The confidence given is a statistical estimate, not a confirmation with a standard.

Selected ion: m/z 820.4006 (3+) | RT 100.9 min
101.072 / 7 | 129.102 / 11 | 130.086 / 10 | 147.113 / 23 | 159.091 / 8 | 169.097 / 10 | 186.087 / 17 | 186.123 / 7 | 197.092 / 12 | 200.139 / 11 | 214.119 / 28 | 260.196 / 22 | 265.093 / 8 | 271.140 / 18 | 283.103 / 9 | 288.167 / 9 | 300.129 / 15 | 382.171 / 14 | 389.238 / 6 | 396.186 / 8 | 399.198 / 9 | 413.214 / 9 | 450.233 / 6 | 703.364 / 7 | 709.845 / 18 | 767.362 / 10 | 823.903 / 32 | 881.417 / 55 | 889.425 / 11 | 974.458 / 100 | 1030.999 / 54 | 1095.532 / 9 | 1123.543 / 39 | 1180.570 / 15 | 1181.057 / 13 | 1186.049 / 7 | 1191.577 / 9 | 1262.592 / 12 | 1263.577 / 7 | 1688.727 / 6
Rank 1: VNGQLWDLDRPFEGEANEEIK
ID confidence: confident, 99%
PTMs: none
Cleavages seen: 15 of 20
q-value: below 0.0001
Observed mass: 2458.180 Da
Residues whose order the peaks leave open: P11-E13, G14-E15, A16-E18
Marked peaks:
101.072 / 7 imm Q | 129.102 / 11 y1-H2O | 130.086 / 10 y1-NH3 | 147.113 / 23 y1 | 159.091 / 8 imm W | 169.097 / 10 ? | 186.087 / 17 internal GQ | 186.123 / 7 a2 | 197.092 / 12 b2-NH3 | 200.139 / 11 ? | 214.119 / 28 b2 | 260.196 / 22 y2 | 265.093 / 8 ? | 271.140 / 18 b3 | 283.103 / 9 ? | 288.167 / 9 ? | 300.129 / 15 internal NGQ | 382.171 / 14 b4-NH3 | 389.238 / 6 y3 | 396.186 / 8 ? | 399.198 / 9 b4 | 413.214 / 9 internal NGQL | 450.233 / 6 ? | 703.364 / 7 y6 | 709.845 / 18 y12(2+) | 767.362 / 10 y13(2+) | 823.903 / 32 y14(2+) | 881.417 / 55 y15(2+) | 889.425 / 11 y8 | 974.458 / 100 y16(2+) | 1030.999 / 54 y17(2+) | 1095.532 / 9 ? | 1123.543 / 39 y19(2+) | 1180.570 / 15 y20(2+) | 1181.057 / 13 ? | 1186.049 / 7 ? | 1191.577 / 9 ? | 1262.592 / 12 y11 | 1263.577 / 7 ? | 1688.727 / 6 ?

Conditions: Digestion protease: trypsin. Fragmented by HCD.